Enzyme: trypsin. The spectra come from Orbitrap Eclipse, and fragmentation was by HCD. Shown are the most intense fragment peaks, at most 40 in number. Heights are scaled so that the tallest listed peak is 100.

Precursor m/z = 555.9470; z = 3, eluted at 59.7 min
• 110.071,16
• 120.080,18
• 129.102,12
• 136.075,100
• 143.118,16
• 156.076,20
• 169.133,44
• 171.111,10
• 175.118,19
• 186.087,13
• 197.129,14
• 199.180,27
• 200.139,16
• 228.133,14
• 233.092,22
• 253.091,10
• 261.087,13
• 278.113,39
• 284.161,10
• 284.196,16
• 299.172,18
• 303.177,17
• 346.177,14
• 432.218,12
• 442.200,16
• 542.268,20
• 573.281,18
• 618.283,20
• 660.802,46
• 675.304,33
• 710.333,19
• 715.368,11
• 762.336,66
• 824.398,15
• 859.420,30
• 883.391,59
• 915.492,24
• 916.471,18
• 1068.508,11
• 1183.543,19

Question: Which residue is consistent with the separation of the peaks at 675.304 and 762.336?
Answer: Measured gap 87.032 versus residue mass 87.032: a match to serine (S).

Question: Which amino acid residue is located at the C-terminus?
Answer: Arginine, symbol R.

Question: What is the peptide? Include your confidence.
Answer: GLLYLGMGVSGGEEGAR
Est. probability: 0.99
Other contenders: none

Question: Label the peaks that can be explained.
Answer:
175.118,y1
303.177,y3
432.218,y4
618.283,y6
675.304,y7
762.336,y8
171.111,b2
284.196,b3
143.118,a2
136.075,Y immonium

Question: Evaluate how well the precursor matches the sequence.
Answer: Calculated m/z: 555.9470; error: 0.0 ppm.